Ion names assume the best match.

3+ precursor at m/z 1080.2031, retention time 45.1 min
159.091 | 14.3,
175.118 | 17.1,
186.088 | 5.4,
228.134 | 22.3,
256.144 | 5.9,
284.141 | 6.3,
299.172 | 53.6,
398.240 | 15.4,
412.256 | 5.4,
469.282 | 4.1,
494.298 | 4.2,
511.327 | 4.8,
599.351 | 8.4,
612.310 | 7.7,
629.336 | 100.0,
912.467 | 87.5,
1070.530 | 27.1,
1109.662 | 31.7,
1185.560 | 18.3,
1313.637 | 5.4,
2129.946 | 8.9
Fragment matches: 175.118 y1; 629.336 y6; 912.467 y8; 1070.530 y10; 1185.560 y11; 1313.637 y12; 2129.946 y19; 228.134 b2; 299.172 b3; 412.256 b4; 511.327 b5; 1109.662 b11; 612.310 y6-NH3; 494.298 b5-NH3; 186.088 NA internal; 256.144 PW-CO internal; 284.141 PW internal; 398.240 NALV internal; 159.091 imm(W)
Assignment: INALVATAQKVPEDGWTMQDGTPWPGNSVR (prob. 0.90)
Formula: C142H220N40O45S | Precursor mass error: -0.1 ppm | Cleavages seen: 11 of 29 | Measured neutral mass: 3237.587 Da

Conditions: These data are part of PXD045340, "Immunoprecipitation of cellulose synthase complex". Sample species: Arabidopsis thaliana. The sample: material: seedlings; genotype: expressing LTi6b-GFP; treatment: control bait LTi6b-GFP; time: 10 days old; extract: GFP-Trap immunoprecipitation, on-bead trypsin digest. Digestion: trypsin. Which instrument and fragmentation? Q Exactive and HCD.